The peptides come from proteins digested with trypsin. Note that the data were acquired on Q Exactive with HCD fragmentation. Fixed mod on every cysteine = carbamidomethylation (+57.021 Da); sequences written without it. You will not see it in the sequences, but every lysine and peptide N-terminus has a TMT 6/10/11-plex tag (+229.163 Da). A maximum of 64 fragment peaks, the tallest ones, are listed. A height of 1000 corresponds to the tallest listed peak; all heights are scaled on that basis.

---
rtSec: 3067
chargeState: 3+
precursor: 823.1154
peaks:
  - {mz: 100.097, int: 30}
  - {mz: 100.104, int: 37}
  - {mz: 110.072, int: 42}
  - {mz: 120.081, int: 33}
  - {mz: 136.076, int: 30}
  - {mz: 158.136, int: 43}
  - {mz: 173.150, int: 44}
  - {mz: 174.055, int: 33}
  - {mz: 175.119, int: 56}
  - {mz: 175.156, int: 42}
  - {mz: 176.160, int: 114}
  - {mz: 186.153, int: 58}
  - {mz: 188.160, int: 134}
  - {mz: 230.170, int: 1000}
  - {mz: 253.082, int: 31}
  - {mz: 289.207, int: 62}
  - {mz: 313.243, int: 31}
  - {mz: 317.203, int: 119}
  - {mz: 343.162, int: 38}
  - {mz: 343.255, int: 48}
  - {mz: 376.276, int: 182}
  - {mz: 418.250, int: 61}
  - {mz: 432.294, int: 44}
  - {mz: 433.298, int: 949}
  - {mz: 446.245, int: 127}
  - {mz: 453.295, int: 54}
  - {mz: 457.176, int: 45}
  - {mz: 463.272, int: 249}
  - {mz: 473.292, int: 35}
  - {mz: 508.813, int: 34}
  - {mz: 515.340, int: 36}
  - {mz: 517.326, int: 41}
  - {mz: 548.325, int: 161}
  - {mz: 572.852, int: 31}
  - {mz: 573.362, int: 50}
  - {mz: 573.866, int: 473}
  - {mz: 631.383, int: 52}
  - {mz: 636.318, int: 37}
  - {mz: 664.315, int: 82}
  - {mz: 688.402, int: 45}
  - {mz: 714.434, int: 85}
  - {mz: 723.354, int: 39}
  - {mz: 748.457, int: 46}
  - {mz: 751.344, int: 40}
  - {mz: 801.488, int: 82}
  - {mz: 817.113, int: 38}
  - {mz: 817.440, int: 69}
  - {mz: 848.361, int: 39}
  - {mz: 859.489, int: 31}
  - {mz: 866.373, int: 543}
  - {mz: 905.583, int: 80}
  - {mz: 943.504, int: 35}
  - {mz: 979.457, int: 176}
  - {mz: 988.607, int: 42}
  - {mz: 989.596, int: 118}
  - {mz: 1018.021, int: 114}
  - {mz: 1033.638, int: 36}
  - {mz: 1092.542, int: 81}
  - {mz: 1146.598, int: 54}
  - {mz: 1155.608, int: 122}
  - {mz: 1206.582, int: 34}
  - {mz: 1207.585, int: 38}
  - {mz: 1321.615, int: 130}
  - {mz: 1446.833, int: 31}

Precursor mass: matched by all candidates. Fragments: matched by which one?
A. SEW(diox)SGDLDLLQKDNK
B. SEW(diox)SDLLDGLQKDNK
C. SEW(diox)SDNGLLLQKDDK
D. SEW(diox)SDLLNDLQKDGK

SEW(diox)SDLLNDLQKDGK, choice D. Series b and y, matched ions: 5 for A, 11 for B, 7 for C and 21 for D.

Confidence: 0.90
What each peak is: 230.170 [cleaved tag], 433.298 [y2], 866.373 [b5], 573.866 [y6++], 376.276 [y1], 979.457 [b6], 548.325 [y3], 1321.615 [b9], 446.245 [b2], 317.203 [b1], 1018.021 [b13++], 714.434 [DLQK internal], 801.488 [y10++], 664.315 [b3], 1092.542 [b7], 905.583 [y4], 817.440 [parent-NH3+++], 289.207 [a1], 418.250 [a2], 453.295 [y4++], 631.383 [y7++], 688.402 [y8++], 517.326 [y5++], 751.344 [b4], 848.361 [b5-H2O], 723.354 [a4], 343.162 [LND internal], 1207.585 [b8 isotope], 817.113 [parent-H2O+++], 636.318 [a3], 1033.638 [y5], 473.292 [KD internal], 508.813 [y5-NH3++], 1206.582 [b8]